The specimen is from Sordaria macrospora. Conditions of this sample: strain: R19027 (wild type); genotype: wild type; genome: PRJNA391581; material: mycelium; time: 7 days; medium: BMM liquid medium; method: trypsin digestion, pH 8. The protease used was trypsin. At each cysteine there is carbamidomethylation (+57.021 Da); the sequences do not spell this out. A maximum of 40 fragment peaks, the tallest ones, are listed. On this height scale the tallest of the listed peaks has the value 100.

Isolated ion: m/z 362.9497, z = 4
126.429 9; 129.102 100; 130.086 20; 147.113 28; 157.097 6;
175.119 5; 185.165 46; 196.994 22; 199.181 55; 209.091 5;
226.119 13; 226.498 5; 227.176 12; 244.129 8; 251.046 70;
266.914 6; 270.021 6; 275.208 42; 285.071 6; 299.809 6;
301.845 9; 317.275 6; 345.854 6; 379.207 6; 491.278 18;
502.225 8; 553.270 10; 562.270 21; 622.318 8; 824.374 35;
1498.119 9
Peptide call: LLVGNKSDMTDKK
How sure: 99%
Modifications: none; Molecular formula: C61H109N17O21S; Monoisotopic mass: 1447.7705 Da; Cleavages seen: 7 of 12; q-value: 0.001; Protein match: GTP-binding protein ypt1 (SMACR_12708, A0A8S8ZJM3); Neutral mass: 1447.770 Da; Stretches of unproven order: G4-K6, S7-D8, T10-D11
Annotation: 129.102 -> y1-18, 130.086 -> y1-17, 147.113 -> y1, 157.097 -> int(VG), 199.181 -> a2, 227.176 -> b2, 244.129 -> int(DK), 275.208 -> y2, 491.278 -> y4, 553.270 -> y10-18^2+, 562.270 -> y10^2+, 622.318 -> y5, 824.374 -> y7